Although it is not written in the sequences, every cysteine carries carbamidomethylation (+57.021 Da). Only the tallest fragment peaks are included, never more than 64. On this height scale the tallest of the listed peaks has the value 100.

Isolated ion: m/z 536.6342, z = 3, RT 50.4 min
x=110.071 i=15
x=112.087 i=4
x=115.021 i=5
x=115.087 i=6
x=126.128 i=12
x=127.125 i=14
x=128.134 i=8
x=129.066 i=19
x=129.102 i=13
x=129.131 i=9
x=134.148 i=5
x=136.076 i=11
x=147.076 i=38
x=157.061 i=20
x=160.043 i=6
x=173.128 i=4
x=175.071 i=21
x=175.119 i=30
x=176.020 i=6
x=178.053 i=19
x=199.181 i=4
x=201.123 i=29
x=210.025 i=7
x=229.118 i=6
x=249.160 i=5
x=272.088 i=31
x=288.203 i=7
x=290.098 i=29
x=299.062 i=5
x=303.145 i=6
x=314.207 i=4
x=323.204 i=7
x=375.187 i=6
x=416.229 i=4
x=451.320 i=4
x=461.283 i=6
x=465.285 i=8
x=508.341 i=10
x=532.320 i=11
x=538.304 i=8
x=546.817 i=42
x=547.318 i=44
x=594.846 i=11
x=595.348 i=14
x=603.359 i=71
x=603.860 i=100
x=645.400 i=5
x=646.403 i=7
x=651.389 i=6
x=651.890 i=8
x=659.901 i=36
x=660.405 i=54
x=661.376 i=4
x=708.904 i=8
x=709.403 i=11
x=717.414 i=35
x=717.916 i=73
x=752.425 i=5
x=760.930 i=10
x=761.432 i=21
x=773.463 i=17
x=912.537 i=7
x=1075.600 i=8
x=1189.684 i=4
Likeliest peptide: SSDILYRLQASKAR
Conf.: high
Other contenders: nothing close
Molecular formula: C69H118N22O22 | Error: +1.0 ppm | Explained intensity: 70% | Bonds covered: 10 of 13 | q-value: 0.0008 | Observed mass: 1606.881 Da
Peaks accounted for:
mz,ion
175.119,y1
461.283,y4
532.320,y5
773.463,y7
465.285,y8^2
546.817,y9^2
603.359,y10^2
659.901,y11^2
717.414,y12^2
760.930,y13^2
175.071,b2
290.098,b3
912.537,y8-NH3
1075.600,y9-NH3
538.304,y9-NH3^2
594.846,y10-NH3^2
651.389,y11-NH3^2
708.904,y12-NH3^2
752.425,y13-NH3^2
157.061,b2-H2O
272.088,b3-H2O
147.076,a2
201.123,internal-DI-CO
229.118,internal-DI
112.087,imm R-NH3
136.076,imm Y
547.318,y9^2 iso1
595.348,y10-NH3^2 iso1
603.860,y10^2 iso1
651.890,y11-NH3^2 iso1
660.405,y11^2 iso1
709.403,y12-NH3^2 iso1

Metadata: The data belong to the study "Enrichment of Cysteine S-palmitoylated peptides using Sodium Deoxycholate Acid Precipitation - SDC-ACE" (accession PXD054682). The study covers Acyrthosiphon pisum and Mus musculus. Sample details: material: tissue membrane protein fraction (pooled TMT mix of six tissues); tmt channels: kidney, heart, brain, liver, brown adipose tissue, white adipose tissue (2 replicates each), tissue mixture; extract: SDC-ACE enriched de-palmitoylated peptides; method: TMTpro labelling, high pH RP fractionation, Orbitrap Exploris 480, HCD; fraction: high pH fraction 03. Protease: trypsin. Tandem mass spectra were obtained by HCD.